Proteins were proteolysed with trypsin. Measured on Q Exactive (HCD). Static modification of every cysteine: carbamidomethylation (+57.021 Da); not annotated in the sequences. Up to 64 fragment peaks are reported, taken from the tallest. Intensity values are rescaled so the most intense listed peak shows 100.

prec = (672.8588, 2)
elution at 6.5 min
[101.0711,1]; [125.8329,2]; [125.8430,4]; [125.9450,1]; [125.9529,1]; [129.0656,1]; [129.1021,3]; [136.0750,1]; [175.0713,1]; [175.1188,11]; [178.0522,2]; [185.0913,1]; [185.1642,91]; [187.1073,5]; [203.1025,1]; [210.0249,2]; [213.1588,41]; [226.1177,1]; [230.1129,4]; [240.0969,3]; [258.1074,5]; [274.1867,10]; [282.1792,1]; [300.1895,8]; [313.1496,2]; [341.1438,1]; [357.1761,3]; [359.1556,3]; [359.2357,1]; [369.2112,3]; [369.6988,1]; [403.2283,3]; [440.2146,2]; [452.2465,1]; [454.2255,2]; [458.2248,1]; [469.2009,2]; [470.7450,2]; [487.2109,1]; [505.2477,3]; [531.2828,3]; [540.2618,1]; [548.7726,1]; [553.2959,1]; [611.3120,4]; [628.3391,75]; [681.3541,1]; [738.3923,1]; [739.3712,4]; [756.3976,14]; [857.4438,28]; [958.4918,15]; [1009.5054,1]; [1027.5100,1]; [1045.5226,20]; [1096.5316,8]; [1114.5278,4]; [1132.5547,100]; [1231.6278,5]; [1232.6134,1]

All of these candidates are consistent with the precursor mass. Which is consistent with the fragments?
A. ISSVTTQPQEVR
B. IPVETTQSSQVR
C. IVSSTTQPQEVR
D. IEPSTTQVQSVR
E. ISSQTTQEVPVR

Which one? C, IVSSTTQPQEVR. In terms of matched b and y ions, the counts are 9 for A, 3 for B, 13 for C, 3 for D and 3 for E.

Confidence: 0.99
Fragment matches: imm Q at 101.0711, SS internal at 175.0713, y1 at 175.1188, TT-18 internal at 185.0913, a2 at 185.1642, VS internal at 187.1073, TT internal at 203.1025, b2 at 213.1588, QP internal at 226.1177, TQ internal at 230.1129, QE-18 internal at 240.0969, QE internal at 258.1074, y2 at 274.1867, b3-18 at 282.1792, b3 at 300.1895, QEV internal at 357.1761, b4-18 at 369.2112, y6-18^2+ at 369.6988, y3 at 403.2283, PQEV internal at 454.2255, y8-18^2+ at 470.7450, y4 at 531.2828, y5-17 at 611.3120, y5 at 628.3391, y6-18 at 738.3923, y6-17 at 739.3712, y6 at 756.3976, y7 at 857.4438, y8 at 958.4918, y9-18 at 1027.5100, y9 at 1045.5226, y10 at 1132.5547, y11 at 1231.6278